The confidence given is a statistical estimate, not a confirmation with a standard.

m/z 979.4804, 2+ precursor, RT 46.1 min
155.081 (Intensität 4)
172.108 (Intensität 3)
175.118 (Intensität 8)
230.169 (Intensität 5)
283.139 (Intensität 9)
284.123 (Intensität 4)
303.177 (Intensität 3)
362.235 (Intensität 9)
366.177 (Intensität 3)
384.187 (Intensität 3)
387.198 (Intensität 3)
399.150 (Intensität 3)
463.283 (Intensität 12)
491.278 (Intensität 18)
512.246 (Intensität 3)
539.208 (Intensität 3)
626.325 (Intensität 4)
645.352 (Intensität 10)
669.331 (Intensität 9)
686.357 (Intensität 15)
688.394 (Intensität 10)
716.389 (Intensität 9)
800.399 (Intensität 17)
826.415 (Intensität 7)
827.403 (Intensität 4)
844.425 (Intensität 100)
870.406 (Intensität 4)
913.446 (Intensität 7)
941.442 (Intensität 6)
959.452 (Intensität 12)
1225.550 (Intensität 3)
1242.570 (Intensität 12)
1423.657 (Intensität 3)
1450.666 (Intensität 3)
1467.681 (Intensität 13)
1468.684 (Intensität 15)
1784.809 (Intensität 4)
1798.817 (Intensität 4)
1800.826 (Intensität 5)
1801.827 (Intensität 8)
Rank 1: [TMTpro]-GEPGAPGEN[Deamidated]GTPGQTGAR
Confidence: 0.99
PTMs: a TMTpro tag on the N-terminus and deamidation on N9; Molecular formula: C74[13C]7H129N23[15N]2O31; Precursor mass error: +0.0 ppm; Matched intensity: 81%; Cleavages seen: 9 of 17; Source protein: Collagen alpha-2(I) chain (COL1A2, P08123); Observed mass: 1956.946 Da; Order not shown by the fragments: P3-G4, P6-E8, G10-T11, P12-T15, G16-A17
What each peak is: 175.118 y1; 303.177 y3; 686.357 y7; 844.425 y9; 959.452 y10; 1242.570 y13; 1467.681 y16; 362.235 b1; 491.278 b2; 645.352 b4; 716.389 b5; 387.198 y4-17; 669.331 y7-17; 826.415 y9-18; 827.403 y9-17; 941.442 y10-18; 1225.550 y13-17; 1450.666 y16-17; 463.283 a2; 688.394 a5; 155.081 internal-PG; 283.139 internal-PGQ; 284.123 internal-EPG; 384.187 internal-TPGQ; 399.150 internal-PGEN[Deamidated]; 512.246 internal-PGQTGA; 1468.684 y16 isotope

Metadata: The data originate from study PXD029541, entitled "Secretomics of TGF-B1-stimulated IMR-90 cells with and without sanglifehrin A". In terms of species, the sample is from Homo sapiens. Cleaved with trypsin.